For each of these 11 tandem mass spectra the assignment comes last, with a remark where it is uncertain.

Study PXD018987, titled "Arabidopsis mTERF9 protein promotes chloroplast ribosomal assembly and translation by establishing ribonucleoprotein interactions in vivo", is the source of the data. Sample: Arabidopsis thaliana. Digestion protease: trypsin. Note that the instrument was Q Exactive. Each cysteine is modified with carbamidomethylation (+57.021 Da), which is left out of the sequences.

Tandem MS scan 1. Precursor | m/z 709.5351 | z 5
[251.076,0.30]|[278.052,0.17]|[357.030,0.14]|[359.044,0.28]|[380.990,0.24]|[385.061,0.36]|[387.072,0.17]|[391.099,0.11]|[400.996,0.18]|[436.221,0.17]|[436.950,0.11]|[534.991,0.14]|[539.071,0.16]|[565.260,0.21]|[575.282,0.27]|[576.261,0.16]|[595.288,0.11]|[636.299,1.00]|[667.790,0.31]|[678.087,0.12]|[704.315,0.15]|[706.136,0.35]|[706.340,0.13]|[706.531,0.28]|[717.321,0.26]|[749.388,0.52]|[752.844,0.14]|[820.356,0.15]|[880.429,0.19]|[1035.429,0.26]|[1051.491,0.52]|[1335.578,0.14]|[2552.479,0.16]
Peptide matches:
- MSKEVEDSELADVAAVSAGNNDEIGNM(ox)IAEAMSK at M+2 - 70%
- MSKEVEDSELADVAAVSAGNN(deam)DEIGNM(ox)IAEAMSK at M+1 - 5%
- MSKEVEDSELADVAAVSAGN(deam)NDEIGNM(ox)IAEAMSK at M+1 - 5%
Source protein: Chaperonin 60 subunit beta 1, chloroplastic (CPN60B1, P21240)
Fragment ions (top candidate): 436.221 [y4+], 565.260 [y5+], 575.282 [b5+], 636.299 [y6+], 667.790 [b12++], 704.315 [b6+], 717.321 [b13++], 749.388 [y7+], 752.844 [b14++], 1035.429 [b9+]

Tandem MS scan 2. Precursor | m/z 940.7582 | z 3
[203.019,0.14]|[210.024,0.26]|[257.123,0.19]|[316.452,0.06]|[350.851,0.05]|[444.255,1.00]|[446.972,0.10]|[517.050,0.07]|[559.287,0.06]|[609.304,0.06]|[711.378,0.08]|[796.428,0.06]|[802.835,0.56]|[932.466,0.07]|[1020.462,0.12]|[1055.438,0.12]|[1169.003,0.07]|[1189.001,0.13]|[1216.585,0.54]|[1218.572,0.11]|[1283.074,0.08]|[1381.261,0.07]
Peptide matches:
- GAQQVNLPVPEGCTDPVAENFDPTAR, carrying a potassium ion in place of a proton (+37.956 Da) at an undetermined site - 40%
Fragment ions: 257.123 [b3+], 444.255 [y4+], 559.287 [y5+], 711.378 [b7+], 1020.462 [y9+], 1055.438 [y19++], 1169.003 [y21++], 1216.585 [y11+], 1218.572 [y22++]

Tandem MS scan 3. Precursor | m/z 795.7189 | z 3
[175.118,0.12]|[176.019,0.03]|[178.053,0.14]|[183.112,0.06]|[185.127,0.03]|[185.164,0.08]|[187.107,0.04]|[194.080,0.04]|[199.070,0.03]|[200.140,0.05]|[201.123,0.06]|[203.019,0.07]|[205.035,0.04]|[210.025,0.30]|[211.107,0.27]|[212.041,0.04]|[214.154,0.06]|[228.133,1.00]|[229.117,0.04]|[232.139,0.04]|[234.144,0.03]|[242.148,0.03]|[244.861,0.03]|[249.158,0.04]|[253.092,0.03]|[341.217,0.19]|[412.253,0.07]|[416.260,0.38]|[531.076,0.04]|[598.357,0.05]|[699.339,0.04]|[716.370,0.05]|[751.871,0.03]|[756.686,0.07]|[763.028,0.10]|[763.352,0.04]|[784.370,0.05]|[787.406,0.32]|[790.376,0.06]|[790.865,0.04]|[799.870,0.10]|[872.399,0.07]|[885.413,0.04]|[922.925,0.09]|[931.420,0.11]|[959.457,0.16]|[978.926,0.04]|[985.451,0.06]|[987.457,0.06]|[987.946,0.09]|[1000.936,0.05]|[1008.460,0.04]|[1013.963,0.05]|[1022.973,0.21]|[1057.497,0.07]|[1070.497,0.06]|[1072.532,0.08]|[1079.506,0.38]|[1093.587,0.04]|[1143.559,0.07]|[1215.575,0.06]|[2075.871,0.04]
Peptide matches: not identified

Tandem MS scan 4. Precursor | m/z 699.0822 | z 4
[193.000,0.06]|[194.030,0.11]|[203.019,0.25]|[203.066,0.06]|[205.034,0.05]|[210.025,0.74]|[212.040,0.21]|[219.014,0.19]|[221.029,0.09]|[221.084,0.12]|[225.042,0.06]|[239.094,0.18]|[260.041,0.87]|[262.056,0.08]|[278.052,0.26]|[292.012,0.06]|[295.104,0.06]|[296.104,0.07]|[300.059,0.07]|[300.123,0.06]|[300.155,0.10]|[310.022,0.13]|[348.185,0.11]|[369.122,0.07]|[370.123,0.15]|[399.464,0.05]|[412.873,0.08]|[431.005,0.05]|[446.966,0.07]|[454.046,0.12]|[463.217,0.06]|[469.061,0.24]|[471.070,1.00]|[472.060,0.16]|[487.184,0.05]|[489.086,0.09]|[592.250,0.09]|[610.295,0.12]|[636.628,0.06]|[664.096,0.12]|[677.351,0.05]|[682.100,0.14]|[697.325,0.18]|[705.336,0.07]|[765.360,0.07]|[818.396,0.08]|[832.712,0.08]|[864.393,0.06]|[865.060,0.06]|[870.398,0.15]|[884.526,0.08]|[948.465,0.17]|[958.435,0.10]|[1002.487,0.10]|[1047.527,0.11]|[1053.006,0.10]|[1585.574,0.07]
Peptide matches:
- LADSNSTTN(deam)GNKDAENLVDKLEDNSK - 65%
- LADSNSTTNGN(deam)KDAENLVDKLEDNSK - 10%
- LADSNSTTNGNKDAEN(deam)LVDKLEDNSK - 10%
Fragment ions (top candidate): 300.155 [b3+], 348.185 [y3+], 463.217 [y4+], 592.250 [y5+], 705.336 [y6+], 870.398 [y24+++], 948.465 [y8+], 1002.487 [y18++], 1047.527 [y9+], 1053.006 [y19++]

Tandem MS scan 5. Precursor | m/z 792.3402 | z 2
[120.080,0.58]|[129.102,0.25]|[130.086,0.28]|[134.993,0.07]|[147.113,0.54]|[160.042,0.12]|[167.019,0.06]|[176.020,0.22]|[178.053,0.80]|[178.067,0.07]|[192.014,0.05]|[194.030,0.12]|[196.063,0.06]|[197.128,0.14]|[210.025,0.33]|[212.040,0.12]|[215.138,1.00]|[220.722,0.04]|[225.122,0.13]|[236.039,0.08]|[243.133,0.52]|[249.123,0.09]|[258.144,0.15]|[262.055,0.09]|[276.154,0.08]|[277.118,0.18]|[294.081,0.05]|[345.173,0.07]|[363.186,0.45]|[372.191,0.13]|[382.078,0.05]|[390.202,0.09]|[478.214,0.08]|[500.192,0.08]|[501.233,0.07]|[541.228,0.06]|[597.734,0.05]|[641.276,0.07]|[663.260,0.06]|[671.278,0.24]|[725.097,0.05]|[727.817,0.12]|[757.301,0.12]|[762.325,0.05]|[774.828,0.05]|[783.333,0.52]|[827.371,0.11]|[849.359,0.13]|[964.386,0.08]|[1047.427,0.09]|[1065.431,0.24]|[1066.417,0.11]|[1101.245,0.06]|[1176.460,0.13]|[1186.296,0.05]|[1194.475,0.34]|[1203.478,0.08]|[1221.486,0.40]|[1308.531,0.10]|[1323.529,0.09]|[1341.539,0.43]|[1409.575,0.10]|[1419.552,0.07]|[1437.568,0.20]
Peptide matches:
- ELFETDSVYDSEK with a sodium ion in place of a proton (+21.982 Da); the site is not settled - 90%
Fragment ions: 120.080 [imm. F], 129.102 [y1-H2O+], 130.086 [y1-NH3+], 147.113 [y1+], 215.138 [a2+], 225.122 [b2-H2O+], 243.133 [b2+], 249.123 [int FE-CO], 258.144 [y2-H2O+], 276.154 [y2+], 277.118 [int FE], 345.173 [y3-H2O+], 363.186 [y3+], 372.191 [b3-H2O+], 390.202 [b3+], 500.192 [y4+], 501.233 [b4-H2O+], 597.734 [y10++], 663.260 [y5+], 671.278 [y11++], 727.817 [y12++], 762.325 [y6+], 783.333 [p-H2O++], 849.359 [y7+], 964.386 [y8+], 1047.427 [y9-H2O+], 1065.431 [y9+], 1176.460 [y10-H2O+], 1194.475 [y10+], 1203.478 [b10-H2O+], 1221.486 [b10+], 1308.531 [b11+], 1323.529 [y11-H2O+], 1341.539 [y11+], 1409.575 [a12+], 1419.552 [b12-H2O+], 1437.568 [b12+]

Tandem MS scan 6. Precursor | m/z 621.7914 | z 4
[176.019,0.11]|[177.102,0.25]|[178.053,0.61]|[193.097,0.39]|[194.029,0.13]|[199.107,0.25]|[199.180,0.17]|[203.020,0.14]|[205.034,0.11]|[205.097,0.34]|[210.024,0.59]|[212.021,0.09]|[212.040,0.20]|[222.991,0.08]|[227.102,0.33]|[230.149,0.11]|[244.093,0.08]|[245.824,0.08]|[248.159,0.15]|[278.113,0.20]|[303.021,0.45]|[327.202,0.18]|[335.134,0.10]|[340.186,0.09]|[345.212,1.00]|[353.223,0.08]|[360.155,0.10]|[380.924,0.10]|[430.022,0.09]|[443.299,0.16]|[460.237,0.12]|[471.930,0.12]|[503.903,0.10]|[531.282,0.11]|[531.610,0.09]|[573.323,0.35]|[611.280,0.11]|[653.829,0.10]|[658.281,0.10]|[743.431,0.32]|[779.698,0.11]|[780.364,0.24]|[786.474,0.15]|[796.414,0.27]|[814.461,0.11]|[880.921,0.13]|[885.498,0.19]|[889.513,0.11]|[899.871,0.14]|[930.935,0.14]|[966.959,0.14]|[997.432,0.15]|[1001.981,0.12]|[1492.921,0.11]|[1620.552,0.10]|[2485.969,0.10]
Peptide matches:
- FGYNAATGKYEDLMAAGIIDPTK, carrying a calcium ion in place of two protons (+37.947 Da) at an undetermined site - 90%
Fragment ions: 177.102 [a2+], 205.097 [b2+], 230.149 [y2-H2O+], 248.159 [y2+], 327.202 [y3-H2O+], 335.134 [int GYN], 345.212 [y3+], 360.155 [int DLM], 460.237 [y4+], 573.323 [y5+], 743.431 [y7+], 779.698 [y22+++], 814.461 [y8+], 885.498 [y9+], 899.871 [b17++], 930.935 [y17++], 1001.981 [y19++]

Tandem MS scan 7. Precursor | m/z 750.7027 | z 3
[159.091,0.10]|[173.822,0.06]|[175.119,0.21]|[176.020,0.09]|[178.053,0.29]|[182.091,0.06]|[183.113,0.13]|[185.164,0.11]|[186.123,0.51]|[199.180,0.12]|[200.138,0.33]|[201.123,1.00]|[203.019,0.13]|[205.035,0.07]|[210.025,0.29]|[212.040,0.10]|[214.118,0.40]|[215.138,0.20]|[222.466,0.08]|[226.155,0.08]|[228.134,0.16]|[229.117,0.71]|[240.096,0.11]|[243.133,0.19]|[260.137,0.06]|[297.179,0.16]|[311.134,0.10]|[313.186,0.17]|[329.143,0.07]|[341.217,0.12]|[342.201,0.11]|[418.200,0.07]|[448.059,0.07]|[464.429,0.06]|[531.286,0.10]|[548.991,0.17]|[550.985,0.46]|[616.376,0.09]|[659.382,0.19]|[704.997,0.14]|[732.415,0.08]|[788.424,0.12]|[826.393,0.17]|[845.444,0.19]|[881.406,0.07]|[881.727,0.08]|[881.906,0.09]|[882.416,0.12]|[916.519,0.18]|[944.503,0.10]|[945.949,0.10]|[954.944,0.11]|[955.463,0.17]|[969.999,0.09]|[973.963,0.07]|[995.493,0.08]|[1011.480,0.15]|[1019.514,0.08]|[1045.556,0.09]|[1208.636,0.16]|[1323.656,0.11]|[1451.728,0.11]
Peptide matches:
- N(deam)LIEQAEQDYEKEKLNER - 90%
Bonds covered: 14 of 17 | Order not fixed by the main ion series: N1-L2, E4-Q5, A6-E7
Fragment ions: 175.119 [y1+], 201.123 [a2+], 229.117 [b2+], 311.134 [int EQA-H2O], 329.143 [int EQA], 342.201 [b3+], 418.200 [y3+], 531.286 [y4+], 659.382 [y5+], 788.424 [y6+], 826.393 [y13++], 881.906 [y14-NH3++], 916.519 [y7+], 945.949 [y15-H2O++], 954.944 [y15++], 973.963 [b16++], 1011.480 [y16++], 1045.556 [y8+], 1208.636 [y9+], 1323.656 [y10+], 1451.728 [y11+]

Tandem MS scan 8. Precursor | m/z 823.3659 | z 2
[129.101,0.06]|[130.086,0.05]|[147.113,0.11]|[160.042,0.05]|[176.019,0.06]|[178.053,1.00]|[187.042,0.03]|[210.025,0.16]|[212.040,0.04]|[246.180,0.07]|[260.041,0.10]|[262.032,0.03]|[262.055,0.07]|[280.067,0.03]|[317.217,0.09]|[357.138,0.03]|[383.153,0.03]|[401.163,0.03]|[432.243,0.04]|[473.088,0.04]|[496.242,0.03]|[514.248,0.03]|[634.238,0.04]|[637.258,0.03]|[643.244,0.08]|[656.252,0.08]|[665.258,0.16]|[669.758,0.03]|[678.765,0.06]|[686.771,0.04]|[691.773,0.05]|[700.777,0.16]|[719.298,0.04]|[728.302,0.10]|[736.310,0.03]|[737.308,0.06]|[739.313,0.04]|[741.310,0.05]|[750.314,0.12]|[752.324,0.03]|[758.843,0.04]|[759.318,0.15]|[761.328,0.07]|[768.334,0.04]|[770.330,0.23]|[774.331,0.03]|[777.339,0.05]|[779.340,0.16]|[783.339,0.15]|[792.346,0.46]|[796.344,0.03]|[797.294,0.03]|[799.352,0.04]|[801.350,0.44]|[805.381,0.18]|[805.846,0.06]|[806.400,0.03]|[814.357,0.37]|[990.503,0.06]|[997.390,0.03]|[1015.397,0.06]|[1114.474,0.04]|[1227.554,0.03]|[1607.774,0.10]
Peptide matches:
- ETSTIVGDGSTQDAVK with a calcium ion in place of two protons (+37.947 Da) (unlocalised) - 40%
Fragment ions: 129.101 [y1-H2O+], 130.086 [y1-NH3+], 147.113 [y1+], 246.180 [y2+], 317.217 [y3+], 401.163 [b4-H2O+], 514.248 [b5-H2O+], 758.843 [y15++], 814.357 [p-H2O++], 997.390 [y10-H2O+], 1015.397 [y10+], 1114.474 [y11+], 1227.554 [y12+]

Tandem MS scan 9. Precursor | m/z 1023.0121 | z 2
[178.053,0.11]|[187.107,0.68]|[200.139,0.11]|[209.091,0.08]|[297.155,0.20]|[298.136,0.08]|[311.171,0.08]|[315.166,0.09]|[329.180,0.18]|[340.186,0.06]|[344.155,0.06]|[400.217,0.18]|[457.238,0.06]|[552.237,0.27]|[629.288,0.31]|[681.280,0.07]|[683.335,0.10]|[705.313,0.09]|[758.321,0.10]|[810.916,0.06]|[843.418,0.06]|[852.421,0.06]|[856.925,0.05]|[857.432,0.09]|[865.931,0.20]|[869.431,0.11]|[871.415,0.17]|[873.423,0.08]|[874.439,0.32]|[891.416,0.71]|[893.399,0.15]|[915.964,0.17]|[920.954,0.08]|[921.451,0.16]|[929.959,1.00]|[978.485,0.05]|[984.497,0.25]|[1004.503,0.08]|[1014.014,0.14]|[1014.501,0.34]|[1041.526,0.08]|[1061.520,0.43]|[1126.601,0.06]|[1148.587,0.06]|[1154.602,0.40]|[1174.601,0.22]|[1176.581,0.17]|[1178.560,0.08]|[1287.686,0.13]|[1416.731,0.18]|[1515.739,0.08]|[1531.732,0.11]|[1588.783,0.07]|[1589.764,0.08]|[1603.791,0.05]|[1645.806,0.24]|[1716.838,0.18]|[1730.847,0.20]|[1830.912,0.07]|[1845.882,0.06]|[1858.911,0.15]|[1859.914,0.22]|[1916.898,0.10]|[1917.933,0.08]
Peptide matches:
- KAEAGGDELLGLPLESQQPA with a sodium ion in place of a proton (+21.982 Da) (unlocalised) - 90%
Fragment ions: 187.107 [y2+], 200.139 [b2+], 297.155 [y3-H2O+], 298.136 [y3-NH3+], 311.171 [b3-H2O+], 315.166 [y3+], 329.180 [b3+], 344.155 [int SQQ], 400.217 [b4+], 457.238 [b5+], 629.288 [b7+], 681.280 [y6+], 705.313 [int PLE(na)SQQ], 758.321 [b8+], 843.418 [a9+], 856.925 [b17-H2O++], 857.432 [b17-H2O++ isotope], 865.931 [b17++], 871.415 [b9+], 891.416 [y8+], 920.954 [b18-H2O++], 921.451 [b18-NH3++], 929.959 [b18++], 978.485 [b19++], 984.497 [b10+], 1004.503 [y9+], 1014.014 [p-H2O++], 1014.501 [p-NH3++], 1041.526 [b11+], 1061.520 [y10+], 1126.601 [a12+], 1154.602 [b12+], 1174.601 [y11+], 1287.686 [y12+], 1416.731 [y13+], 1588.783 [y15+], 1645.806 [y16+], 1716.838 [y17+], 1730.847 [b17+], 1830.912 [a18+], 1845.882 [y18+], 1858.911 [b18+], 1859.914 [b18+ isotope], 1916.898 [y19+]

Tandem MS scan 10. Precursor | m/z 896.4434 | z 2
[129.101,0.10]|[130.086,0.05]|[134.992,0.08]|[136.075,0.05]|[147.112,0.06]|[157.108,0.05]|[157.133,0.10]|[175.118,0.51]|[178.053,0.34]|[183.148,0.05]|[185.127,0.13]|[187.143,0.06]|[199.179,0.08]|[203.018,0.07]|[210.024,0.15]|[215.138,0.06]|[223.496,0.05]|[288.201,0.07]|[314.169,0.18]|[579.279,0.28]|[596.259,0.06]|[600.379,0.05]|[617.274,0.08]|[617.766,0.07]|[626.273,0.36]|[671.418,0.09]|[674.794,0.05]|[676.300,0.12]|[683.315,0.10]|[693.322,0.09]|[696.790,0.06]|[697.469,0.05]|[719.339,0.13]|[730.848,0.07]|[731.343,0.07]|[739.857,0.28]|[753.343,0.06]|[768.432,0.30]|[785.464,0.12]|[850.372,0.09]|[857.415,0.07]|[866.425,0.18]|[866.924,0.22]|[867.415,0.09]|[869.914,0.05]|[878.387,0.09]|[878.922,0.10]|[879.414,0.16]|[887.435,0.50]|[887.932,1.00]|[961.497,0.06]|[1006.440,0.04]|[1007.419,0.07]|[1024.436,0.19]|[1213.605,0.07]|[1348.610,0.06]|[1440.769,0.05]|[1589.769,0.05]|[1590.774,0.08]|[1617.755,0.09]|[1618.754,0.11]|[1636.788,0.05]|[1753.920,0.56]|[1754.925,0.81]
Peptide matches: no peptide assigned

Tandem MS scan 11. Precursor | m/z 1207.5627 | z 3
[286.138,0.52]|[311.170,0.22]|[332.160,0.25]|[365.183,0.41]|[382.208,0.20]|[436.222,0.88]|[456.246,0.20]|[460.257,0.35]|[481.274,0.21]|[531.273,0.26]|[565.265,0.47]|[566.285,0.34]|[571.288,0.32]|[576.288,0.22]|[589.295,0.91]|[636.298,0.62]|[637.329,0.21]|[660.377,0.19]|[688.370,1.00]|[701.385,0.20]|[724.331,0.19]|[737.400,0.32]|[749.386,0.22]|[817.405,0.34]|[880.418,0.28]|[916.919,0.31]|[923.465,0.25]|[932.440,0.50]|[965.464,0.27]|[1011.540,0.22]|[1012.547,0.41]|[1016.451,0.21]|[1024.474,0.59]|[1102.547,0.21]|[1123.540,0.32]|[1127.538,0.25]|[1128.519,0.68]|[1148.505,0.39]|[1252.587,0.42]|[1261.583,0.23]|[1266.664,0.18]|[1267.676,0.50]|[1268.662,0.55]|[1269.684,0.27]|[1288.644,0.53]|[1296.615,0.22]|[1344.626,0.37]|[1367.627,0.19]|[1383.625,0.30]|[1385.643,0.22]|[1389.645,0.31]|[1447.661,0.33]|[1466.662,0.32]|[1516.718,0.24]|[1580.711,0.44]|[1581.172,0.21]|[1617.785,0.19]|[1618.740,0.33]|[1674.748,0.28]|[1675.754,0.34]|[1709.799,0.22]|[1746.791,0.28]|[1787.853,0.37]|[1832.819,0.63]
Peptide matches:
- LMSKEVEDSELADVAAVSAGNNHEVGSMIAEAMSK at M+1 - 90%
Bonds covered: 22 of 34 | Order not fixed by the main ion series: L1-S3, S9-E10, A12-D13, V14-A15, A16-V17, S18-A19, G20-N22, G26-S27, M33-K35
Fragment ions: 286.138 [int ADV], 332.160 [b3+], 365.183 [y3+], 436.222 [y4+], 460.257 [b4+], 565.265 [y5+], 571.288 [b5-H2O+], 589.295 [b5+], 636.298 [y6+], 688.370 [b6+], 724.331 [b13++], 749.386 [y7+], 817.405 [b7+], 880.418 [y8+], 916.919 [y18++], 932.440 [b8+], 1024.474 [y10+], 1123.540 [y11+], 1148.505 [b10+], 1252.587 [y12+], 1261.583 [b11+], 1344.626 [y27++], 1389.645 [y13+], 1447.661 [b13+], 1466.662 [y29++], 1580.711 [y31++], 1617.785 [b15+], 1674.748 [y16+], 1675.754 [y16+ isotope], 1787.853 [b17+], 1832.819 [y18+]